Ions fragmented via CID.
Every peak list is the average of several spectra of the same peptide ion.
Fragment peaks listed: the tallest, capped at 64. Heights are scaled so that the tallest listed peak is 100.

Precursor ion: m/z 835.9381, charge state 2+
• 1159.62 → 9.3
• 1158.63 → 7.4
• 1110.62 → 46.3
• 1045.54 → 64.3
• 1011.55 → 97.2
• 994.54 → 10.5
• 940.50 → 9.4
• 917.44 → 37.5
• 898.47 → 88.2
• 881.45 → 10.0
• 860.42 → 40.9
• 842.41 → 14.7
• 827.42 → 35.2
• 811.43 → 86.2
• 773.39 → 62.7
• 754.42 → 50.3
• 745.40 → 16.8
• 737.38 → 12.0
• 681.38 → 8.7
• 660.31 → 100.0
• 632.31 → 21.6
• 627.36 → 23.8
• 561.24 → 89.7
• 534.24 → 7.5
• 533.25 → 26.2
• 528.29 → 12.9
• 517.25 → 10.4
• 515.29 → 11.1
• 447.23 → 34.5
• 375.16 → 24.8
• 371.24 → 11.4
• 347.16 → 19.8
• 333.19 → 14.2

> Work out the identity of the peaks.
447.23 -> y3+, 754.42 -> y6+, 811.43 -> y7+, 898.47 -> y8+, 1011.55 -> y9+, 1110.62 -> y10+, 375.16 -> b4+, 561.24 -> b5+, 660.31 -> b6+, 773.39 -> b7+, 860.42 -> b8+, 917.44 -> b9+, 737.38 -> y6-NH3+, 881.45 -> y8-NH3+, 842.41 -> b8-H2O+, 347.16 -> a4+, 533.25 -> a5+, 632.31 -> a6+, 745.40 -> a7+, 827.42 -> parent-NH3++, 534.24 -> a5+ 13C

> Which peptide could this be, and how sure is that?
* PGGYWVLSGPPINWK, 99%

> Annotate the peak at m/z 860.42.
m/z 860.42, ion b8+, the first 8 residues (PGGYWVLS), charge 1+.

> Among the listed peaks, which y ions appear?
y3, y6, y7, y8, y9 and y10.

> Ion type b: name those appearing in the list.
b4, b5, b6, b7, b8 and b9.

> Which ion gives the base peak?
m/z 660.31, ion b6+, the first 6 residues (PGGYWV), charge 1+.